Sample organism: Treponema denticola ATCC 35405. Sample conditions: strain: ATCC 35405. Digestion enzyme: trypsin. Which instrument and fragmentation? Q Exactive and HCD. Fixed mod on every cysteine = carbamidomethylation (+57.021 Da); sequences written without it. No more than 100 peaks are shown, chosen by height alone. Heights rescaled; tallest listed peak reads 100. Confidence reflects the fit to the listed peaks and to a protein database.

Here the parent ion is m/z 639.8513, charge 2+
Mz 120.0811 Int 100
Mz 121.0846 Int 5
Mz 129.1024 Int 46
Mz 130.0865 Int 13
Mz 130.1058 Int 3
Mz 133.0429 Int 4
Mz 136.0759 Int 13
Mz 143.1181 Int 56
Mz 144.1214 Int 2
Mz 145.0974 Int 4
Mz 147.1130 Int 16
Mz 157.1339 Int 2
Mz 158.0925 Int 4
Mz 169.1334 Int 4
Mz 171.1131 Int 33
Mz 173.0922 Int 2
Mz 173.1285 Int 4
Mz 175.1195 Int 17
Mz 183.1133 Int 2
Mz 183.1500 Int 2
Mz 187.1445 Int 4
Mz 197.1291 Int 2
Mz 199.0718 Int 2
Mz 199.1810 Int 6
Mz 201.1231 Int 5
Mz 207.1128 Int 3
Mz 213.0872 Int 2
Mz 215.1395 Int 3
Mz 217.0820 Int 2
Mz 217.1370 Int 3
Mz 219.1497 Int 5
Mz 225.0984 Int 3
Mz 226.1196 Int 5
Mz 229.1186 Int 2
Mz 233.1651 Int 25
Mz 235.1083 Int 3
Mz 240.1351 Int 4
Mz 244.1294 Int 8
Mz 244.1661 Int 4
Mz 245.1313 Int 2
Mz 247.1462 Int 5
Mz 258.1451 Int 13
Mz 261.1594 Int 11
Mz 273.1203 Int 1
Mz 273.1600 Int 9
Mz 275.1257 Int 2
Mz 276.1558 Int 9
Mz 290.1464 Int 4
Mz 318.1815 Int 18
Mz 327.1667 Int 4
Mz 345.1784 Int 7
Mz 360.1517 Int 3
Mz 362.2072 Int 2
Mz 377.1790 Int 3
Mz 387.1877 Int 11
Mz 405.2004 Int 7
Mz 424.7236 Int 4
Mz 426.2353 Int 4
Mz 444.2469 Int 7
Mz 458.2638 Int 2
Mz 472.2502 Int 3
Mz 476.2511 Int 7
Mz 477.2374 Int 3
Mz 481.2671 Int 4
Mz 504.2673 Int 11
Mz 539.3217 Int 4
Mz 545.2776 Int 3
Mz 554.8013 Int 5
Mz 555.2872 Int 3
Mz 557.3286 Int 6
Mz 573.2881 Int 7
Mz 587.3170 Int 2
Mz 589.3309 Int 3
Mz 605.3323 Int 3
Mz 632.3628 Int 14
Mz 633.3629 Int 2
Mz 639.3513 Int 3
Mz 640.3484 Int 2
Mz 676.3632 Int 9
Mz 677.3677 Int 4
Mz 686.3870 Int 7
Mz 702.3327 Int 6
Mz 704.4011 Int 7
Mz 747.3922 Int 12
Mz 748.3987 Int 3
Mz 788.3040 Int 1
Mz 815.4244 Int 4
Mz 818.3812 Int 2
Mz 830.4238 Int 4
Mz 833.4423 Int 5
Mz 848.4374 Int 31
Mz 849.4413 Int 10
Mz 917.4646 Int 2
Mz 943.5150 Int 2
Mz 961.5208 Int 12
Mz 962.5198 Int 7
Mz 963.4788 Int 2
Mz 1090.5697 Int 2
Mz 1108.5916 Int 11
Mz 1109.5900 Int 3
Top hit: AVFLTDKVEEK
Match probability: 0.99
Modifications: none
Elemental formula: C58H95N13O19
Bond coverage: 9 of 10
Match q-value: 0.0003
Protein match: Anaerobic ribonucleoside-triphosphate reductase (nrdD, Q73N25)
Residues: 67-77
Protein's organism: Treponema denticola
Order not fixed by the main ion series: A1-V2
Peak labels: 120.0811 = immonium F, 143.1181 = a2, 129.1024 = y1-H2O, 171.1131 = b2, 848.4374 = y7, 233.1651 = int. FL-CO, 318.1815 = b3, 147.1130 = y1, 632.3628 = y5, 130.0865 = y1-NH3, 258.1451 = y2-H2O, 961.5208 = y8, 747.3922 = y6, 1108.5916 = y9, 504.2673 = y4, 387.1877 = y3-H2O, 261.1594 = int. FL, 849.4413 = y7 isotope, 276.1558 = y2, 244.1294 = int. DK, 962.5198 = y8 isotope, 345.1784 = int. TDK, 444.2469 = int. TDKV, 405.2004 = y3, 201.1231 = int. VE-CO, 554.8013 = y9++, 247.1462 = int. VF, 121.0846 = immonium F isotope, 219.1497 = int. VF-CO, 327.1667 = int. TDK-H2O, 830.4238 = y7-H2O, 481.2671 = y8++, 187.1445 = int. LT-CO, 424.7236 = y7++, 215.1395 = int. LT, 477.2374 = int. FLTD, 748.3987 = y6 isotope, 1109.5900 = y9 isotope, 130.1058 = y1-H2O isotope, 229.1186 = int. VE, 217.0820 = int. TD, 633.3629 = y5 isotope, 362.2072 = int. FLT, 199.0718 = int. TD-H2O, 245.1313 = int. DK isotope, 144.1214 = a2 isotope, 197.1291 = int. LT-H2O, 458.2638 = int. LTDK, 943.5150 = y8-H2O